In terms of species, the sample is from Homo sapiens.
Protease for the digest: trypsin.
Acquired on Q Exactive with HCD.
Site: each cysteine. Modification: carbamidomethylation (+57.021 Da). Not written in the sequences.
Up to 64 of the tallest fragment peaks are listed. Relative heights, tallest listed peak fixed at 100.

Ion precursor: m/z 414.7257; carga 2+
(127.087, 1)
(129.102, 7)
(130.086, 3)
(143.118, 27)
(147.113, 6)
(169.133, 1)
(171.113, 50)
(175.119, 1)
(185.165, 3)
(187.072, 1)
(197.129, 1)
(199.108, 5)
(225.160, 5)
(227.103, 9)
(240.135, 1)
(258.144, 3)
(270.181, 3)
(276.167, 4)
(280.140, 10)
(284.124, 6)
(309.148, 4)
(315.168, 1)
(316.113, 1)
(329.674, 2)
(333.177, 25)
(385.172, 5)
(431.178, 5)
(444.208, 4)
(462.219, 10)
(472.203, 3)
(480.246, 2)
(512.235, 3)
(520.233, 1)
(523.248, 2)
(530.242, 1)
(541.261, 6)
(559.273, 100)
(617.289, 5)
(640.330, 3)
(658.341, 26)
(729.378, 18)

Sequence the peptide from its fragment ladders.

Precursor m/z = 414.7257, charge = 2+, neutral mass = 827.437 Da.

y-ion series, C-terminus onward, starting at 19.018 (water plus a proton):
y1 147.113: +128.095 = K
y? 333.177: +186.064 = a gap consistent with W, or A + D, or E + G
y? 462.219: +129.042 = E
y? 559.273: +97.054 = P
y? 658.341: +99.068 = V
y? 729.378: +71.037 = A
Last y ion to MH+: 99.07 = V

b series | from N-terminus | start H+ (1.007):
b2 171.113: +170.106 = a gap consistent with A + V, or G + L/I
b3 270.181: +99.068 = V

Partial sequence: VAVPE[gap 186.064]K.

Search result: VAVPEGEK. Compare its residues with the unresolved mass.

GE weighs 186.064, for the gap of 186.064.
Total: 827.439 Da calculated, 827.437 Da from the precursor.

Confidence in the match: 0.99
Interpreted peaks: {"y5": 559.273, "b2": 171.113, "a2": 143.118, "y6": 658.341, "y3": 333.177, "y7": 729.378, "y5(2+)": 280.140, "y4": 462.219, "int PE": 227.103, "y1-18": 129.102, "int PEG": 284.124, "y1": 147.113, "y5-18": 541.261, "int PE-28": 199.108, "y4-18": 444.208, "y6-18": 640.330, "b3": 270.181, "y1-17": 130.086, "y2-18": 258.144, "y6(2+)": 329.674, "int VP": 197.129, "y3-18": 315.168, "int EGE": 316.113, "int VP-28": 169.133, "int EG": 187.072}